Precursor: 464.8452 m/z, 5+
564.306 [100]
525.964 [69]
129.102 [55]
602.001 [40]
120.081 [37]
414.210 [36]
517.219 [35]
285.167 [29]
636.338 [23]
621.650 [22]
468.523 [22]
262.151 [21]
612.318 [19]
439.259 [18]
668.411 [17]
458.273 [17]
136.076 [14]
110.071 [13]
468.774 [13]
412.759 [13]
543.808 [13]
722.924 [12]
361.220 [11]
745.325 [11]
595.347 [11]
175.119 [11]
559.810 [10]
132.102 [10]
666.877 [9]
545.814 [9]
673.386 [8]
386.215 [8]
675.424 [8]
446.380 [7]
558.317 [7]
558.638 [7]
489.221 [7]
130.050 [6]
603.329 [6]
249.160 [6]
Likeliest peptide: RQECLDSRFVFDRPLPVSR - 99%
Bond coverage: 13 of 18; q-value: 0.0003; Measured neutral mass: 2319.190 Da; Order taken from the database: R1-Q2, S7-R8, F9-V10, F11-D12, P14-L15
Peak identities: 564.306 y14+++; 525.964 y13+++; 602.001 y15+++; 120.081 Imm-F; 414.210 b3+; 517.219 b4+; 285.167 b2+; 636.338 y16+++; 621.650 b15+++; 262.151 y2+; 668.411 y6+; 458.273 y4+; 412.759 y7++; 543.808 y9++; 361.220 y3+; 745.325 b6+; 175.119 y1+; 666.877 y11++; 386.215 a3+; 489.221 a4+

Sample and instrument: The study's record names Escherichia coli and Homo sapiens. Conditions of this sample: strain: A549; material: cells. No digest: the peptides were measured without adding a protease. Note that the data were acquired on Orbitrap Exploris 480 with HCD fragmentation.